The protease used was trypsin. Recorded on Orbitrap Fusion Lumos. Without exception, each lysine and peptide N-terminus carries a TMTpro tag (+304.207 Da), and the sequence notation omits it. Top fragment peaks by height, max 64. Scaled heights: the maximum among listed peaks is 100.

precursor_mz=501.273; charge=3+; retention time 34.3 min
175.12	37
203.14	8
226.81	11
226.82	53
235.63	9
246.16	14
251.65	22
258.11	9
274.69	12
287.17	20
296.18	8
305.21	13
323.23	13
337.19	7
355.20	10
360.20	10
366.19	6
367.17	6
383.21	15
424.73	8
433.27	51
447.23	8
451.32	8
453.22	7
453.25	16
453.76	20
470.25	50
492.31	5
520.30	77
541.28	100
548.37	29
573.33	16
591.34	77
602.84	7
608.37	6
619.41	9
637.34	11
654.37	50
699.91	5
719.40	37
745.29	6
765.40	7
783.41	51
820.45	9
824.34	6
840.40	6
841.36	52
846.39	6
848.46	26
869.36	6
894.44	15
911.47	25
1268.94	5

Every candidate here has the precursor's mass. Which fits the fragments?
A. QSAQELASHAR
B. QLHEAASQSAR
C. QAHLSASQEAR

Option: A; peptide: QSAQELASHAR. The number of matched b and y ions is 13 for A, 3 for B and 3 for C.

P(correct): 0.99
Peak assignments: 175.12 y1 | 246.16 y2 | 383.21 y3 | 470.25 y4 | 235.63 y4²⁺ | 541.28 y5 | 654.37 y6 | 783.41 y7 | 911.47 y8 | 433.27 b1 | 520.30 b2 | 591.34 b3 | 719.40 b4 | 366.19 y3-NH3 | 453.22 y4-NH3 | 637.34 y6-NH3 | 765.40 y7-H2O | 894.44 y8-NH3 | 447.23 y8-H2O²⁺ | 573.33 b3-H2O | 492.31 a2 | 258.11 QE internal | 367.17 ASHA internal | 305.21 intact tag